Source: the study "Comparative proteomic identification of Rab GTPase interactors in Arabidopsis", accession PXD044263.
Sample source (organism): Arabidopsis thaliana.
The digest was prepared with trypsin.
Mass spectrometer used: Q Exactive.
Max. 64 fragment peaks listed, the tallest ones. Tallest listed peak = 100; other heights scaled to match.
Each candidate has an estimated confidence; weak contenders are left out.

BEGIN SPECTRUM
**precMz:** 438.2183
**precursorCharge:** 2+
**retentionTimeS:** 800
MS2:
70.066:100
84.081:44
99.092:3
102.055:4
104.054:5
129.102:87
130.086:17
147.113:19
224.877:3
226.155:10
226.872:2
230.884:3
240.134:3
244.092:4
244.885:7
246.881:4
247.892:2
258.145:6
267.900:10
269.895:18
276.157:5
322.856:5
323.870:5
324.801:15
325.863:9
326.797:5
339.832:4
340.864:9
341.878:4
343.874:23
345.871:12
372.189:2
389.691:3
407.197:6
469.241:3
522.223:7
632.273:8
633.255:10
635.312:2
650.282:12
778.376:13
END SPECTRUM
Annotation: 147.113 = y1 +K, 276.157 = y2 +E, 407.197 = y3 +M, 522.223 = y4 +D, 650.282 = y5 +Q, 778.376 = y6 +K, 389.691 = y6²⁺, 226.155 = b2 +PK, 469.241 = b4 +QD, 129.102 = y1-H2O, 130.086 = y1-NH3, 258.145 = y2-H2O, 632.273 = y5-H2O, 633.255 = y5-NH3, 244.092 = internal QD, 372.189 = internal KQD, 70.066 = P immonium, 84.081 = K-NH3 immonium, 102.055 = E immonium, 104.054 = M immonium
Rank 1: PKQDMEK
Est. probability: 0.99
Precursor error: +0.2 ppm
Bonds covered: 6 of 6
Precursor neutral mass: 874.422 Da